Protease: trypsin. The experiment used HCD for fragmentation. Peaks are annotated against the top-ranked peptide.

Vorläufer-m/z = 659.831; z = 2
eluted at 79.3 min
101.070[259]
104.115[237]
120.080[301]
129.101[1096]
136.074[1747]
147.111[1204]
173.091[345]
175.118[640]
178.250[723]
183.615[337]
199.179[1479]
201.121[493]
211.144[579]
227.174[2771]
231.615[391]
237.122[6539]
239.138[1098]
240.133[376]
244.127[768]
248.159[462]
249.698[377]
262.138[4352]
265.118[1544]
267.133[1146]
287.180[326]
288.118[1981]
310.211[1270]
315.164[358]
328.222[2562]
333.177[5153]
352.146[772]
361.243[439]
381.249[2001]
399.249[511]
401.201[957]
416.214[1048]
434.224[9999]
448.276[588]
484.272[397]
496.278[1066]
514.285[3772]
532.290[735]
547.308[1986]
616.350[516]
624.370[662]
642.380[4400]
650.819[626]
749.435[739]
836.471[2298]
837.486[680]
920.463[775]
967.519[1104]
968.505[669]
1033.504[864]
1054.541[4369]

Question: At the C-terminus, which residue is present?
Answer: Lysine (K).

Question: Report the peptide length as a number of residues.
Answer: Residues: 12.

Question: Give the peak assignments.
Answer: 129.101 (y(1)-H2O); 136.074 (Imm-Y); 147.111 (y(1)); 237.122 (a(2)); 248.159 (y(2)); 265.118 (b(2)); 352.146 (b(3)); 361.243 (y(3)); 448.276 (y(4)); 650.819 (parent-H2O(2+)); 749.435 (y(7)); 836.471 (y(8)); 967.519 (y(9)); 1054.541 (y(10))

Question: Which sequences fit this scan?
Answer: TYSMSSTLSLTK
Chance of being right: 0.99
Not ruled out: nothing close

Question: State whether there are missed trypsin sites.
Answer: No site was missed.

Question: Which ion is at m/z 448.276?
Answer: m/z: 448.276 | Ion: y(4) | Description: the last 4 residues (SLTK), charge 1+

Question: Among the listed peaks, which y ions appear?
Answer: y1, y2, y3, y4, y7, y8, y9 and y10.

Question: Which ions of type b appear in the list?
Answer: b2 and b3.